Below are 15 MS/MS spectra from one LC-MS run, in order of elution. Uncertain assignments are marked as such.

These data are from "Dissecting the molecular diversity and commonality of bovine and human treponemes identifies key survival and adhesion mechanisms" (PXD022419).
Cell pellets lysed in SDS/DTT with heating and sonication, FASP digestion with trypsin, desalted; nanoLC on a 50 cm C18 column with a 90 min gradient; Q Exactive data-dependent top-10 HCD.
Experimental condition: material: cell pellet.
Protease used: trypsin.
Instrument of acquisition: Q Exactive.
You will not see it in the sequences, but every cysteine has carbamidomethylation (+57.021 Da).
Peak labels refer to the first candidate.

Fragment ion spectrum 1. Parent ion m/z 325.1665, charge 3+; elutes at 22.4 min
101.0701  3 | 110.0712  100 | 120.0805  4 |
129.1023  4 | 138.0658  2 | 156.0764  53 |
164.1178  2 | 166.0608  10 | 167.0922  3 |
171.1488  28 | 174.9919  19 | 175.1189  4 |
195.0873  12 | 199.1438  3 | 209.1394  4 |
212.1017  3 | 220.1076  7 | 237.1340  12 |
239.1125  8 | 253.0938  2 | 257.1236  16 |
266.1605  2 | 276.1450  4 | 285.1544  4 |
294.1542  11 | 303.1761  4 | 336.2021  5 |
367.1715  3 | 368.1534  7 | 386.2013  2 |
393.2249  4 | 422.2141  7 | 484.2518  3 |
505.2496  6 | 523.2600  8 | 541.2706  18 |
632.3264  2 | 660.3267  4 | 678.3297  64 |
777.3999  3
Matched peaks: {"175.1189": "y1 +R", "303.1761": "y2 +Q", "101.0701": "imm(Q)", "110.0712": "imm(H)", "120.0805": "imm(F)"}
Match: ADHTFVQR
Reliability: high
Other candidates: none in contention

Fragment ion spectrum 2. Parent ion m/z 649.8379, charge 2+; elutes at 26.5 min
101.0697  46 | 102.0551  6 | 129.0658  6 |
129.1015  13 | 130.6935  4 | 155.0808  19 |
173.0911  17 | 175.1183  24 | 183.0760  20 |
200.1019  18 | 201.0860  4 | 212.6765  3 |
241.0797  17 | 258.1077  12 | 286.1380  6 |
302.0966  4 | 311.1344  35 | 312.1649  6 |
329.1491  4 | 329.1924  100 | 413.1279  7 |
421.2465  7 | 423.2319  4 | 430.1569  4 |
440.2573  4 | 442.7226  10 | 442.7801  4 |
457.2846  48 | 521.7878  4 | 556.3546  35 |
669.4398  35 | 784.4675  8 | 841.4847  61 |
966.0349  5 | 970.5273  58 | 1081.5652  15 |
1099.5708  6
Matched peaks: {"175.1183": "y1 +R", "329.1924": "y3 +PG", "457.2846": "y4 +K", "556.3546": "y5 +V", "669.4398": "y6 +L", "784.4675": "y7 +D", "841.4847": "y8 +G", "421.2465": "y8^2+", "970.5273": "y9 +E", "201.0860": "b2 +EA", "312.1649": "y3-17", "440.2573": "y4-17", "1081.5652": "y10-17", "183.0760": "b2-18", "311.1344": "b3-18", "102.0551": "a1", "173.0911": "a2", "155.0808": "int. PG", "200.1019": "int. AQ", "258.1077": "int. QE", "286.1380": "int. GDL", "302.0966": "int. EGD", "430.1569": "int. QEGD", "101.0697": "imm(Q)"}
Match: EAQEGDLVKPGR
Reliability: very high
Other candidates: none in contention

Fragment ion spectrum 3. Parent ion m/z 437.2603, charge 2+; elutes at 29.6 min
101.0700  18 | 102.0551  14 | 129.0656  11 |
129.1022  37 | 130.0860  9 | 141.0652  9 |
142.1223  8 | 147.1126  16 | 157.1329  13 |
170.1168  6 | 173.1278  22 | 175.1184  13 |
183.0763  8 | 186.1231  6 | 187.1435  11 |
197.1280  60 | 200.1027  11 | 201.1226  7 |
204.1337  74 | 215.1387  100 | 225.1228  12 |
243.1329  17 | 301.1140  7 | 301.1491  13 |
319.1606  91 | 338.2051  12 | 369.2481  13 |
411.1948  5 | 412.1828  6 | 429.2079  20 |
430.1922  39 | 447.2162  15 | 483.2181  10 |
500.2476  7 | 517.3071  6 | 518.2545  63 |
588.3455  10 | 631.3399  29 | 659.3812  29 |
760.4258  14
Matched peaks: {"175.1184": "y1 +R", "517.3071": "y5", "588.3455": "y6 +A", "659.3812": "y7 +A", "760.4258": "y8 +T", "215.1387": "b2 +IT", "197.1280": "b2-18", "187.1435": "a2", "301.1491": "int. AATG"}
Match: ITAATGIAR
Reliability: high
Other candidates: none in contention

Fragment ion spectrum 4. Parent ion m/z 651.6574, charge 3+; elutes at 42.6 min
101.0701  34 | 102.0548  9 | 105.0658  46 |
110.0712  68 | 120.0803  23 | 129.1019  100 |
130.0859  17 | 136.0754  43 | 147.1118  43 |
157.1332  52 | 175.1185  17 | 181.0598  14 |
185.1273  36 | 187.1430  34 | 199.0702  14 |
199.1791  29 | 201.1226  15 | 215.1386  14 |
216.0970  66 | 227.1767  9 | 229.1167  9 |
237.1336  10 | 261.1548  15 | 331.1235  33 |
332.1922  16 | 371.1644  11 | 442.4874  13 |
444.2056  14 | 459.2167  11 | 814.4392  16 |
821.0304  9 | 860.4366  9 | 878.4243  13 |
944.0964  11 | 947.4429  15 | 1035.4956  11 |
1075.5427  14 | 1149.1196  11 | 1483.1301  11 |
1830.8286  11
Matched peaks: {"147.1118": "y1 +K", "261.1548": "y2 +N", "332.1922": "y3 +A", "878.4243": "y8", "216.0970": "b2 +SQ", "331.1235": "b3 +D", "444.2056": "b4 +I", "129.1019": "y1-18", "130.0859": "y1-17", "814.4392": "y8-64", "860.4366": "y8-18", "199.0702": "b2-17", "101.0701": "imm(Q)"}
Match: SQDISQTTTIANTM(+15.99)IANK
Reliability: high
Other candidates: none in contention

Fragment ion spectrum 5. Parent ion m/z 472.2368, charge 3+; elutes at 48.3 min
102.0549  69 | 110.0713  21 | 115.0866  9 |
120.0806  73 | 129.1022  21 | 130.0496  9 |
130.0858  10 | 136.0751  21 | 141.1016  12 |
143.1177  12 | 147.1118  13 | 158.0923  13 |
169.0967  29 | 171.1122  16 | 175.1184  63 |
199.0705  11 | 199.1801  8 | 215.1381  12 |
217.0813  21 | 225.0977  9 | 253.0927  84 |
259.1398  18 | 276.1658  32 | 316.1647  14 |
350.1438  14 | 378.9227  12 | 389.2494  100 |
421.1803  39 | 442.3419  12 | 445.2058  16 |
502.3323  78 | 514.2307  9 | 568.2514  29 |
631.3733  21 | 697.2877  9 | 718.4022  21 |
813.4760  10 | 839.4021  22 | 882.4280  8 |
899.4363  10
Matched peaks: {"175.1184": "y1 +R", "276.1658": "y2 +T", "389.2494": "y3 +L", "502.3323": "y4 +I", "631.3733": "y5 +E", "718.4022": "y6 +S", "253.0927": "b2 +DH", "350.1438": "b3 +P", "421.1803": "b4 +A", "568.2514": "b5 +F", "697.2877": "b6 +E", "158.0923": "y1-17", "259.1398": "y2-17", "225.0977": "a2", "141.1016": "int. PA-28", "169.0967": "int. PA", "199.0705": "int. ES-18", "215.1381": "int. LT", "217.0813": "int. ES", "316.1647": "int. PAF", "445.2058": "int. PAFE", "102.0549": "imm(E)", "110.0713": "imm(H)", "120.0806": "imm(F)"}
Match: DHPAFESEILTR
Reliability: very high
Other candidates: none in contention

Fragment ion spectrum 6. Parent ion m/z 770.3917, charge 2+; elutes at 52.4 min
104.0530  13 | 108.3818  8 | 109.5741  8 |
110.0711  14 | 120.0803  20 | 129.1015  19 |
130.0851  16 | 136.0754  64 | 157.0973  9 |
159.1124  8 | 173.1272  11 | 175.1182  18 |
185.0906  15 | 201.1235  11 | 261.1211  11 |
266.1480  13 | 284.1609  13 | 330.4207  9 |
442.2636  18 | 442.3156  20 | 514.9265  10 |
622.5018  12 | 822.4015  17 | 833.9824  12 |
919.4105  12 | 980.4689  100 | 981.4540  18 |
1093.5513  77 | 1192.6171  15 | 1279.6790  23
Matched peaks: {"175.1182": "y1 +R", "822.4015": "y7", "980.4689": "y9 +GT", "1093.5513": "y10 +L", "1192.6171": "y11 +V", "261.1211": "b2 +YP", "157.0973": "int. PS-28", "185.0906": "int. PS", "136.0754": "imm(Y)"}
Match: YPSVLGTAQVEYGR
Reliability: high
Other candidates: none in contention

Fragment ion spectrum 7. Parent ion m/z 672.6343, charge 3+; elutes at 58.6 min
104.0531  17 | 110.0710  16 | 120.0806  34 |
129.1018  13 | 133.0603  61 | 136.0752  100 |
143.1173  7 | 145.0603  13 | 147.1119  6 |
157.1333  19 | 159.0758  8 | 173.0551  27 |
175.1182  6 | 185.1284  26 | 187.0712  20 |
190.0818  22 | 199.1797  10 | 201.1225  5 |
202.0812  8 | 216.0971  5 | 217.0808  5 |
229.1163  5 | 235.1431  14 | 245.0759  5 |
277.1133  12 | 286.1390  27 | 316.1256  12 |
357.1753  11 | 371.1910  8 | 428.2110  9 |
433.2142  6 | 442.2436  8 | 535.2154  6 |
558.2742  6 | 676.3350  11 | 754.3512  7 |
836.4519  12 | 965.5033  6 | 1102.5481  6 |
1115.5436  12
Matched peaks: {"133.0603": "y1 +N", "190.0818": "y2 +G", "277.1133": "y3 +S", "185.1284": "b2 +IA", "173.0551": "y2-17", "316.1256": "y4-18", "157.1333": "a2", "145.0603": "int. GS", "159.0758": "int. AS", "202.0812": "int. GGS", "216.0971": "int. SQ", "357.1753": "int. AVDA", "104.0531": "imm(M)", "136.0752": "imm(Y)"}
Match: IAVDAASSYMSSQGLGGSGSGN
Reliability: low
Other candidates: none in contention
Likely also present: DAVILDEFPDNIKDNSGR, 3+, precursor 673.33. Ions: y1 175.1182, b2 187.0712, b3 286.1390, y4 433.2142, y6 676.3350, y10 1115.5436

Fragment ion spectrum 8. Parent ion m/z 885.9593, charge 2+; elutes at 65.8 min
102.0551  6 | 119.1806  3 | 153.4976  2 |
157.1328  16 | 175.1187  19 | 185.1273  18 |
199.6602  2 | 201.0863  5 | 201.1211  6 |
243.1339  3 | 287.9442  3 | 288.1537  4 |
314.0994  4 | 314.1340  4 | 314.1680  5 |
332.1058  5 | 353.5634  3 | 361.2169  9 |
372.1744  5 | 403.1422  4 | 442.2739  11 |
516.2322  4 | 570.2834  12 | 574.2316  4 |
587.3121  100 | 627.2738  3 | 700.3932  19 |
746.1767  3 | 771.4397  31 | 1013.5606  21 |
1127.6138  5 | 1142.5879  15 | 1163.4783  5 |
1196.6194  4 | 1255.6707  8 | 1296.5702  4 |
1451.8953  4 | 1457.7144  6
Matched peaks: {"175.1187": "y1 +R", "361.2169": "y3 +SV", "587.3121": "y5 +PE", "700.3932": "y6 +I", "771.4397": "y7 +A", "1013.5606": "y9 +EL", "1142.5879": "y10 +E", "1255.6707": "y11 +L", "1457.7144": "y13 +SD", "185.1273": "b2 +LA", "314.1680": "b3 +E", "516.2322": "b5 +SD", "570.2834": "y5-17", "157.1328": "a2", "201.0863": "int. AE", "243.1339": "int. LE", "314.1340": "int. PES", "332.1058": "int. ESD", "372.1744": "int. LEE", "403.1422": "int. AESD", "102.0551": "imm(E)"}
Match: LAESDLEELAIPESVR
Reliability: very high
Other candidates: none in contention

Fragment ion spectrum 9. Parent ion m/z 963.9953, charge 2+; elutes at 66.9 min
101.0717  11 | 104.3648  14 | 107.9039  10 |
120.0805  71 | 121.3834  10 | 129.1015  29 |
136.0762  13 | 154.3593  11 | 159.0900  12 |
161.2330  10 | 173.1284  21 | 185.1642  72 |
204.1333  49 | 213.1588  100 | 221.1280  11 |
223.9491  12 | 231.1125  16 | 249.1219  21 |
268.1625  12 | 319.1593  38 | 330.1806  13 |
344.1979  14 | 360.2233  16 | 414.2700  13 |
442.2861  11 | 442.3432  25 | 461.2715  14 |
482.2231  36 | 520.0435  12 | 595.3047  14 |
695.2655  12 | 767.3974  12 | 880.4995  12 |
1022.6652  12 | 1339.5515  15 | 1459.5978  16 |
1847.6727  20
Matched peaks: {"204.1333": "y2 +GK", "319.1593": "y3 +D", "482.2231": "y4 +Y", "595.3047": "y5 +L", "767.3974": "y7 +TA", "213.1588": "b2 +VI", "360.2233": "b3 +F", "461.2715": "b4 +T", "129.1015": "y1-18", "185.1642": "a2", "221.1280": "int. FT-28", "231.1125": "int. FT-18", "249.1219": "int. FT", "120.0805": "imm(F)", "136.0762": "imm(Y)"}
Match: VIFTVDGNGGSLTALYDGK
Reliability: high
Other candidates: none in contention

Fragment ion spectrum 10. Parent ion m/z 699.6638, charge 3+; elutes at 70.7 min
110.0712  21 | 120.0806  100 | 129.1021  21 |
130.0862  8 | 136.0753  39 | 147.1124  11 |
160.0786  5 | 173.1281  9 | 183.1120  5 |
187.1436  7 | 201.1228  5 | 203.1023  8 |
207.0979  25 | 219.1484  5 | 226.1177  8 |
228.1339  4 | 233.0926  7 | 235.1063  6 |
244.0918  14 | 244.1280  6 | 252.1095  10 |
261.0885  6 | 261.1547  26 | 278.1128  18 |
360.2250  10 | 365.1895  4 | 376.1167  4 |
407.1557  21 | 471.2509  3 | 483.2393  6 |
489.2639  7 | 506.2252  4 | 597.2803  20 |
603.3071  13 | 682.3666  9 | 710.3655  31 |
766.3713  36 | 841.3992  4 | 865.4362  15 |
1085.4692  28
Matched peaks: {"147.1124": "y1 +K", "261.1547": "y2 +N", "360.2250": "y3 +V", "489.2639": "y4 +E", "603.3071": "y5 +N", "766.3713": "y6 +Y", "865.4362": "y7 +V", "233.0926": "b2 +MT", "483.2393": "b4 +IH", "597.2803": "b5 +N", "710.3655": "b6 +L", "841.3992": "b7 +M", "1085.4692": "b9 +ED", "129.1021": "y1-18", "130.0862": "y1-17", "244.1280": "y2-17", "471.2509": "y4-18", "682.3666": "a6", "228.1339": "int. NL", "244.0918": "int. NE", "252.1095": "int. HN", "261.0885": "int. ME", "278.1128": "int. YN", "365.1895": "int. IHN", "376.1167": "int. MED", "407.1557": "int. YNE", "506.2252": "int. VYNE", "110.0712": "imm(H)", "120.0806": "imm(F)", "136.0753": "imm(Y)"}
Match: MTIHNLMEDFVYNEVNK
Reliability: very high
Other candidates: none in contention

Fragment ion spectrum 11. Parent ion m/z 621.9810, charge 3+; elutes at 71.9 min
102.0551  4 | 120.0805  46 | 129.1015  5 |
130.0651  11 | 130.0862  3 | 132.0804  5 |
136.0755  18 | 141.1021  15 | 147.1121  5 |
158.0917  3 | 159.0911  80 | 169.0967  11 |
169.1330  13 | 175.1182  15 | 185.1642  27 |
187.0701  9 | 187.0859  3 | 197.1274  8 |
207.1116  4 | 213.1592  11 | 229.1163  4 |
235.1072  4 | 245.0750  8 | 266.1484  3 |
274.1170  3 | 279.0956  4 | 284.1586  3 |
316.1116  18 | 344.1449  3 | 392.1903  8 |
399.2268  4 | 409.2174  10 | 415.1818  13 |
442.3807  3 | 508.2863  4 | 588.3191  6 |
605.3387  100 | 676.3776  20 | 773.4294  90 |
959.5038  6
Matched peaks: {"175.1182": "y1 +R", "409.2174": "y3 +SF", "508.2863": "y4 +V", "605.3387": "y5 +P", "676.3776": "y6 +A", "773.4294": "y7 +P", "959.5038": "y8 +W", "213.1592": "b2 +LV", "399.2268": "b4 +AD", "158.0917": "y1-17", "392.1903": "y3-17", "588.3191": "y5-17", "185.1642": "a2", "141.1021": "int. PA-28", "169.0967": "int. PA", "169.1330": "int. PV-28", "187.0701": "int. AD", "197.1274": "int. PV", "207.1116": "int. SF-28", "229.1163": "int. EV", "235.1072": "int. SF", "245.0750": "int. DE", "266.1484": "int. PAP", "279.0956": "int. YD", "284.1586": "int. PVS", "316.1116": "int. ADE", "344.1449": "int. DEV", "415.1818": "int. VADE", "102.0551": "imm(E)", "120.0805": "imm(F)", "136.0755": "imm(Y)", "159.0911": "imm(W)"}
Match: LVADEVYDWPAPVSFR
Reliability: very high
Other candidates: none in contention

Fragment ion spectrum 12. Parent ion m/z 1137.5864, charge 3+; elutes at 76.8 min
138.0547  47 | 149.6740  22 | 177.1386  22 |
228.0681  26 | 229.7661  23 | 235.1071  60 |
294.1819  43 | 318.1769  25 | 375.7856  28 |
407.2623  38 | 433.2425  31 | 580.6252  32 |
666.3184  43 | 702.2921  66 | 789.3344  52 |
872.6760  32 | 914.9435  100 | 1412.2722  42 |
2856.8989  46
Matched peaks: {"318.1769": "y3 +GNK", "789.3344": "y8", "235.1071": "b2 +YA", "433.2425": "b4 +VV", "294.1819": "int. PPV", "407.2623": "int. PPVI"}
Match: YAVVVDNTPPVITLTPPTGQNALIFSPDGDGNK
Reliability: low
Other candidates: none in contention

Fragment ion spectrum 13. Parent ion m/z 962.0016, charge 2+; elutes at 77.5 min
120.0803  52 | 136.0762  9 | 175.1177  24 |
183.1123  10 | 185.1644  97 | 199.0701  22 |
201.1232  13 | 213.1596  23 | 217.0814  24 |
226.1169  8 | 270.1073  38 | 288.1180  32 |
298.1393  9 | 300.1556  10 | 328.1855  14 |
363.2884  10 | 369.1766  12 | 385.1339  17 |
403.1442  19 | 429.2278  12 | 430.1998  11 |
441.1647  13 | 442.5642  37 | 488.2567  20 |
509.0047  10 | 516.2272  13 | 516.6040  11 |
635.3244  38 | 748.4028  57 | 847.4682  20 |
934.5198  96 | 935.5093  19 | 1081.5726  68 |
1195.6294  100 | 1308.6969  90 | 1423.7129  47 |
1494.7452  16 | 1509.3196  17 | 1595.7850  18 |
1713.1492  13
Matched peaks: {"175.1177": "y1 +R", "488.2567": "y4 +NQA", "635.3244": "y5 +F", "748.4028": "y6 +L", "847.4682": "y7 +V", "934.5198": "y8 +S", "1081.5726": "y9 +F", "1195.6294": "y10 +N", "1308.6969": "y11 +L", "1423.7129": "y12 +D", "1494.7452": "y13 +A", "1595.7850": "y14 +T", "213.1596": "b2 +LV", "328.1855": "b3 +D", "429.2278": "b4 +T", "185.1644": "a2", "199.0701": "int. DT-18", "217.0814": "int. DT", "270.1073": "int. DTA-18", "288.1180": "int. DTA", "300.1556": "int. ADL", "403.1442": "int. DTAD", "120.0803": "imm(F)"}
Match: LVDTADLNFSVLFNQAR
Reliability: very high
Other candidates: none in contention

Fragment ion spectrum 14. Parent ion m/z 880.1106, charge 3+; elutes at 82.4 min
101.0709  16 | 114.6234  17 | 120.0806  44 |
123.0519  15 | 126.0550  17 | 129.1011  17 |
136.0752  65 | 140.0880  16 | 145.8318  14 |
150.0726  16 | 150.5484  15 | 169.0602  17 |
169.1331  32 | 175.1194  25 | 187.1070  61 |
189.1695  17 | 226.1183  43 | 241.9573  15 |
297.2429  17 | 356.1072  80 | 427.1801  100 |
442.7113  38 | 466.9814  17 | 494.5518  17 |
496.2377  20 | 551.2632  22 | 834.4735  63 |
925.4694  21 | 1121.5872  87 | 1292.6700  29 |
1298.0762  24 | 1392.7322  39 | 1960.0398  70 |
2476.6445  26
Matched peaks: {"175.1194": "y1 +R", "834.4735": "y7", "1121.5872": "y10 +GTE", "1392.7322": "y13 +TGI", "356.1072": "b3 +(-17.03)-QED", "551.2632": "int. PPPQM", "101.0709": "imm(Q)", "136.0752": "imm(Y)"}
Match: (-17.03)-QEDVQPPPQMITGIGTEYINGVIR
Reliability: low
Other candidates: none in contention

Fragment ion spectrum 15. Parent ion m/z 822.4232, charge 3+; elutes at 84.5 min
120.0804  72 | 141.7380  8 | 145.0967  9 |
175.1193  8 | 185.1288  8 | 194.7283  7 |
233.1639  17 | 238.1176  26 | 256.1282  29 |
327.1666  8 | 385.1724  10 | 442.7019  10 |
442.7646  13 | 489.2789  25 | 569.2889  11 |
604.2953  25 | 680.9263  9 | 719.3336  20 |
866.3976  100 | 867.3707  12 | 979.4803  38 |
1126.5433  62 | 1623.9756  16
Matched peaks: {"175.1193": "y1 +R", "489.2789": "y4 +NSI", "604.2953": "y5 +D", "719.3336": "y6 +D", "866.3976": "y7 +F", "979.4803": "y8 +I", "1126.5433": "y9 +F", "256.1282": "b3-18", "327.1666": "b4-18", "145.0967": "a2", "185.1288": "int. AL", "385.1724": "int. PGTE", "569.2889": "int. PGTEAL", "120.0804": "imm(F)"}
Match: ATTALAELPGTEALFIFDDNSIR
Reliability: high
Other candidates: none in contention